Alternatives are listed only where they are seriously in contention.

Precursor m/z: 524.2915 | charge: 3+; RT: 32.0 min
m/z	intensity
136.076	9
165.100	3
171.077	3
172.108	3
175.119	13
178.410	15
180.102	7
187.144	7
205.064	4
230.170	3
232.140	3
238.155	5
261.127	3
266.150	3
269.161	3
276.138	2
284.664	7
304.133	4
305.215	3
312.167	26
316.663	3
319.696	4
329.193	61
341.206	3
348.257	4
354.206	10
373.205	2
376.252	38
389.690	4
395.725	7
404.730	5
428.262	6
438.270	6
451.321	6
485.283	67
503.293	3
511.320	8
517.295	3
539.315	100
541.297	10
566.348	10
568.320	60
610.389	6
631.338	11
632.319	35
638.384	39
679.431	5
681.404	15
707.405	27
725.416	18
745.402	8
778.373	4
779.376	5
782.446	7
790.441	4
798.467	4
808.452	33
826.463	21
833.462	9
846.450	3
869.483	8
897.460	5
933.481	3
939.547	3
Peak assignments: 175.119: y1+ | 232.140: y2+ | 329.193: y3+ | 165.100: y3++ | 428.262: y4+ | 485.283: y5+ | 632.319: y6+ | 316.663: y6++ | 745.402: y7+ | 373.205: y7++ | 846.450: y8+ | 933.481: y9+ | 376.252: b1+ | 539.315: b2+ | 638.384: b3+ | 725.416: b4+ | 826.463: b5+ | 939.547: b6+ | 312.167: y3-NH3+ | 568.320: y6-CH4SO+ | 284.664: y6-CH4SO++ | 681.404: y7-CH4SO+ | 341.206: y7-CH4SO++ | 869.483: y9-CH4SO+ | 707.405: b4-H2O+ | 808.452: b5-H2O+ | 348.257: a1+ | 511.320: a2+ | 610.389: a3+ | 798.467: a5+ | 205.064: M[Oxidation]G internal | 261.127: LM[Oxidation] internal | 304.133: M[Oxidation]GV internal | 136.076: immonium Y | 305.215: intact tag
Candidate peptides:
1. [TMTpro]-AYVSTLM[Oxidation]GVPGR (confident)
Modifications: a TMTpro tag on the N-terminus and oxidation on M7; Molecular formula: C63[13C]7H116N16[15N]2O20S; Mass error: +1.1 ppm; Intensity explained: 79%; Bonds covered: 11 of 11; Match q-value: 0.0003; Species: Homo sapiens

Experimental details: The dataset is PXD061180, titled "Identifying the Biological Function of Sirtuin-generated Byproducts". Sample from Homo sapiens. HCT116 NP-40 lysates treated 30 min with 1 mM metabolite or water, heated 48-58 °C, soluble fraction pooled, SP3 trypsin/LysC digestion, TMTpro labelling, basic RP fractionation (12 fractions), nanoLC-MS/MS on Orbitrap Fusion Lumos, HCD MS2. The sample: strain: HCT116; material: cell lysate; extract: soluble fraction after 48-58 °C heat gradient; multiplexed treatments: water control, O-acetyl-ADP-ribose, ADP-ribose, nicotinamide, NAD, AMP (1 mM each). Proteins were proteolysed with trypsin. For these measurements the instrument was Orbitrap Fusion Lumos and fragmentation was done by HCD.